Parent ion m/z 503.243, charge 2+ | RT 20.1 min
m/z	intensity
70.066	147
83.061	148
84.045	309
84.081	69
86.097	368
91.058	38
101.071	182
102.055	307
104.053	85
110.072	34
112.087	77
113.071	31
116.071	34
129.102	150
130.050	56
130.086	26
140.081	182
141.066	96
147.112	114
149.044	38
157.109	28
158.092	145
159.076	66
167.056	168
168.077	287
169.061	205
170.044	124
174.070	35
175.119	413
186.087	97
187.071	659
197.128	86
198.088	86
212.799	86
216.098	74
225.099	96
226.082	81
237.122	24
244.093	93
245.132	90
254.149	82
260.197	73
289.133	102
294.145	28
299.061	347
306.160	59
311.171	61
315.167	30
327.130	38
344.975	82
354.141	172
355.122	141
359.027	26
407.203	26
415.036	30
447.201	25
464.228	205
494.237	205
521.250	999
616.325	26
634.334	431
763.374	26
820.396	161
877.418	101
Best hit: QGGELGGTMR
Certainty: 0.99
Mods: none
Elemental formula: C39H68N14O15S
Share of listed intensity explained: 72%
Cleavages seen: 9 of 9
Fragment assignments:
84.045	immonium E-H2O
86.097	immonium L/I
101.071	a1
102.055	immonium E
104.053	immonium M
112.087	immonium R-NH3
141.066	internal GT-H2O
157.109	y1-H2O
158.092	a2
159.076	internal GT
168.077	b2-H2O
169.061	b2-NH3
175.119	y1
186.087	b2
187.071	internal GE
198.088	internal GGT-H2O
216.098	internal GGT
225.099	b3-H2O
226.082	b3-NH3
244.093	internal GGE
289.133	y2-NH3
306.160	y2
354.141	b4-H2O
355.122	b4-NH3
407.203	y3
447.201	y4-NH3
464.228	y4
494.237	p-H2O²⁺
521.250	y5
616.325	y6-H2O
634.334	y6
763.374	y7
820.396	y8
877.418	y9

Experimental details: This one is from Hyphomicrobium sp. MC8b. Experimental condition: strain: MC8b; material: cells; medium: mineral minimal medium; time: exponential phase; genome: PRJEB40967. Protease for the digest: trypsin. Acquired on Q Exactive HF.